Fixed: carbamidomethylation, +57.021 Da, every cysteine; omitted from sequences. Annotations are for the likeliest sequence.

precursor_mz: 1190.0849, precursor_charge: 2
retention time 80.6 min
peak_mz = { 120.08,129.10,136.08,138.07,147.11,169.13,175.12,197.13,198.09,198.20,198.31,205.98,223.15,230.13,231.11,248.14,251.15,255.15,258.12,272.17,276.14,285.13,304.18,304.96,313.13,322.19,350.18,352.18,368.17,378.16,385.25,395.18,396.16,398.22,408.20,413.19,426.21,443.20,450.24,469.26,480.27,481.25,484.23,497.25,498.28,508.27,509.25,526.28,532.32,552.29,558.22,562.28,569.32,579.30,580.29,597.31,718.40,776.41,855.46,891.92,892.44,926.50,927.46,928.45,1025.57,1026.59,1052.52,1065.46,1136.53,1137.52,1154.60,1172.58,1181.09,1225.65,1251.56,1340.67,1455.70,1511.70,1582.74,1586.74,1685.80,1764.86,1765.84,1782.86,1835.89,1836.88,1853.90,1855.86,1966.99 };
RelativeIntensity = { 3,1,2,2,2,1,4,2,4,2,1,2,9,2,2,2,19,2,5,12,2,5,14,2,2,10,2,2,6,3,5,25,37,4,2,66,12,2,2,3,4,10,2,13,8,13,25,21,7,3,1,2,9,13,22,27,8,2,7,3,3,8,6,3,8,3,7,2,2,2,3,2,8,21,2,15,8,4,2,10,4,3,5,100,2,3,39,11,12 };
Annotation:
m/z 175.12: y1 +R
m/z 272.17: y2 +P
m/z 385.25: y3 +L
m/z 532.32: y4 +F
m/z 718.40: y5 +W
m/z 855.46: y6 +H
m/z 926.50: y7 +A
m/z 1025.57: y8 +V
m/z 1154.60: y9 +E
m/z 1225.65: y10 +A
m/z 1340.67: y11 +D
m/z 1455.70: y12 +D
m/z 1586.74: y13 +M
m/z 1685.80: y14 +V
m/z 1782.86: y15 +P
m/z 1853.90: y16 +A
m/z 927.46: y16^2+
m/z 1966.99: y17 +L
m/z 1052.52: y18^2+ +H
m/z 276.14: b2 +QF
m/z 413.19: b3 +H
m/z 526.28: b4 +L
m/z 597.31: b5 +A
m/z 255.15: y2-NH3
m/z 1764.86: y15-H2O
m/z 1765.84: y15-NH3
m/z 1835.89: y16-H2O
m/z 1836.88: y16-NH3
m/z 258.12: b2-H2O
m/z 395.18: b3-H2O
m/z 396.16: b3-NH3
m/z 508.27: b4-H2O
m/z 509.25: b4-NH3
m/z 579.30: b5-H2O
m/z 580.29: b5-NH3
m/z 776.41: b7-NH3
m/z 1136.53: b10-H2O
m/z 248.14: a2
m/z 498.28: a4
m/z 569.32: a5
m/z 1181.09: precursor-H2O^2+
m/z 169.13: int(PV-CO)
m/z 197.13: int(PV)
m/z 223.15: int(HL-CO)
m/z 251.15: int(HL)
m/z 285.13: int(FH)
m/z 322.19: int(HLA)
m/z 398.22: int(FHL)
m/z 443.20: int(PVMD)
m/z 469.26: int(FHLA)
m/z 558.22: int(PVMDD)
m/z 120.08: imm F
m/z 1137.52: b10-H2O isotope
Match: QFHLAPVMDDAEVAHWFLPR (0.99)
Chemical formula: C111H159N29O28S | Monoisotopic mass: 2378.1630 Da | Error: -3.3 ppm | Share of listed intensity explained: 83% | Protein: Glycylpeptide N-tetradecanoyltransferase 2 (Nmt2, O70311) | Residues: 392-411 | Neutral mass: 2378.155 Da | Residues the ladder does not order: Q1-F2

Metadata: Organism: Mus musculus. Recorded for this sample: material: male germ cells; fraction: fraction 4. Cleavage enzyme: trypsin. Peptides were fragmented with HCD and the spectra were recorded on Q Exactive HF.